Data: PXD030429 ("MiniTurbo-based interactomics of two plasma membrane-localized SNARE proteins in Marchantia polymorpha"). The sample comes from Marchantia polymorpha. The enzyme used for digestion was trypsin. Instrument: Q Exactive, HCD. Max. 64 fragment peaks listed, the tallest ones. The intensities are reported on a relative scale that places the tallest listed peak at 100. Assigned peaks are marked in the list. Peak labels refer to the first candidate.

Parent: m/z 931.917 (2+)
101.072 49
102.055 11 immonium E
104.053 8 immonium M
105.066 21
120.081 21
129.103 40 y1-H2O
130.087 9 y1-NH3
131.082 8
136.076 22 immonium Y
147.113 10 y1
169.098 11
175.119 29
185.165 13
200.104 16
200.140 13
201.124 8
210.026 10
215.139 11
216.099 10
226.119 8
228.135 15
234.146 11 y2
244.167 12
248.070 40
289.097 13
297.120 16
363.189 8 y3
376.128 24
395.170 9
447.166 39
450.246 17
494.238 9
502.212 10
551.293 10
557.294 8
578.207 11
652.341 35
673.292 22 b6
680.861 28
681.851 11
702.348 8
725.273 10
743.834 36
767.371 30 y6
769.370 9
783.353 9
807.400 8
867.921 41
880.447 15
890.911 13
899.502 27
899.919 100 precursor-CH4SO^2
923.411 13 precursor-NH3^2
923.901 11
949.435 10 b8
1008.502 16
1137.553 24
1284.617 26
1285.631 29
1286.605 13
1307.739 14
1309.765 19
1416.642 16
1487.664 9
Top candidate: TREGNDLYM[Oxidation]EM[Oxidation]KESK [90%]
Mods: oxidation on M9 and oxidation on M11; Formula: C75H123N21O30S2; Bond coverage: 6 of 14; Protein: ATP synthase subunit beta, chloroplastic (atpB, P06284); Protein positions: 204-218; Species: Marchantia polymorpha; Precursor neutral mass: 1861.819 Da; Order not fixed by the main ion series: T1-D6, L7-Y8, E10-K12
Apparently also in the isolation window: SC[Carbamidomethyl]QAMFEQIDTTFQR [z=2] - y1 175.119; b2 248.070; b3 376.128; b4 447.166; y3 450.246; y4 551.293; b5 578.207; y5 652.341; b6 725.273; y9 1137.553; y10 1284.617